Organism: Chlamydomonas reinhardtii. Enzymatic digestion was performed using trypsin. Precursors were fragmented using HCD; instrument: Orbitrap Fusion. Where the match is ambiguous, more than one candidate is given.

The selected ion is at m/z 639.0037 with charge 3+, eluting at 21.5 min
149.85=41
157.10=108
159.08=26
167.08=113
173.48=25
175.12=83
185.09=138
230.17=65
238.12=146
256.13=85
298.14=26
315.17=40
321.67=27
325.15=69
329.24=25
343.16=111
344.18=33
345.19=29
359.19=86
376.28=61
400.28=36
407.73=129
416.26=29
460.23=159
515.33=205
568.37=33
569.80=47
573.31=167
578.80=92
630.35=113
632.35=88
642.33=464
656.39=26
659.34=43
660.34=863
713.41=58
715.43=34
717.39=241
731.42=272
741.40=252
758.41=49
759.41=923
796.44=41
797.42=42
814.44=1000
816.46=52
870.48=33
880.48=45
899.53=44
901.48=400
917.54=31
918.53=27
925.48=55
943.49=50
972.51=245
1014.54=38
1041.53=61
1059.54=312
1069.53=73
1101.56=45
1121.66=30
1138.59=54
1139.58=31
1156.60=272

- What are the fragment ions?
    157.10 internal PS-CO
  159.08 internal SA
  167.08 internal PS-H2O
  175.12 y(1)+
  185.09 internal PS
  230.17 intact tag
  238.12 internal PSA-H2O
  256.13 internal PSA
  343.16 internal DVQ
  345.19 b(1)+
  407.73 y(7)++
  416.26 y(3)+
  460.23 b(2)+
  515.33 y(4)+
  569.80 y(11)-H2O++
  573.31 b(3)+
  578.80 y(11)++
  630.35 y(5)+
  632.35 a(4)+
  642.33 b(4)-H2O+
  660.34 b(4)+
  717.39 y(6)+
  731.42 a(5)+
  741.40 b(5)-H2O+
  759.41 b(5)+
  796.44 y(7)-H2O+
  797.42 y(7)-NH3+
  814.44 y(7)+
  901.48 y(8)+
  925.48 b(7)-H2O+
  943.49 b(7)+
  972.51 y(9)+
  1014.54 b(8)+
  1041.53 y(10)-H2O+
  1059.54 y(10)+
  1101.56 b(9)+
  1138.59 y(11)-H2O+
  1139.58 y(11)-NH3+
  1156.60 y(11)+

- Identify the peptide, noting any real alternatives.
  [+229.1629]-DDLSVPSASPSDVQIR
Chance of being right: 99%
Could also be: none

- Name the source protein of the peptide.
  Pherophorin domain-containing protein (CHLRE_02g077550v5, A8IA98), residues 795 to 810.

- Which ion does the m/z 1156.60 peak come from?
  m/z 1156.60 is identified as y(11)+, representing the last 11 residues (PSASPSDVQIR), charge 1+.

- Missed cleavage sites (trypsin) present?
  No missed sites.

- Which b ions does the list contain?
  b1, b2, b3, b4, b5, b7, b8 and b9.